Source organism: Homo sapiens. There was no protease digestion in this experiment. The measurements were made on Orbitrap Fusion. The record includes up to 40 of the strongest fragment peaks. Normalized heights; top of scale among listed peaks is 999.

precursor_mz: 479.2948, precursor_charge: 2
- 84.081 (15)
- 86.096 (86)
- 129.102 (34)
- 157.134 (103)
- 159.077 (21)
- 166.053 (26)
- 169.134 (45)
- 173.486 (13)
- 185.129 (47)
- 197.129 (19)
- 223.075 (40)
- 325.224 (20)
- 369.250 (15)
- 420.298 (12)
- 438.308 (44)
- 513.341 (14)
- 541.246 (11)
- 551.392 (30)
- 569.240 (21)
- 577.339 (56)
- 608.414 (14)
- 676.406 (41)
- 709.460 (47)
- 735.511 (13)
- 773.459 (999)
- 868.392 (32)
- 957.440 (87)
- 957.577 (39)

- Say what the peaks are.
  y_1 +M(+15.99) 166.053 | y_2 +G 223.075 | y_5 +KLI 577.339 | y_6 +V 676.406 | y_7 +P 773.459 | b_2 +AL 185.129 | b_7 735.511 | y_2-CH4SO 159.077 | y_5-CH4SO 513.341 | y_7-CH4SO 709.460 | a_2 157.134 | precursor 957.577 | int(PV-CO) 169.134 | int(PV) 197.129 | int(PVK) 325.224 | int(LPVK) 438.308 | int(PVKLI) 551.392 | int(PVKLIG) 608.414 | K-NH3 immonium 84.081 | L/I immonium 86.096

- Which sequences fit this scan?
  ALPVKLIGM(+15.99) - 99%

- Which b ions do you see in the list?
  b2 and b7.

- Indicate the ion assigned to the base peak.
  At m/z 773.459: y_7, corresponding to the last 7 residues (PVKLIGM), charge 1+.

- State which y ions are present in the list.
  y1, y2, y5, y6 and y7.

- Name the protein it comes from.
  Ribonucleoside-diphosphate reductase subunit M2 (RRM2, P31350), residues 307 to 315.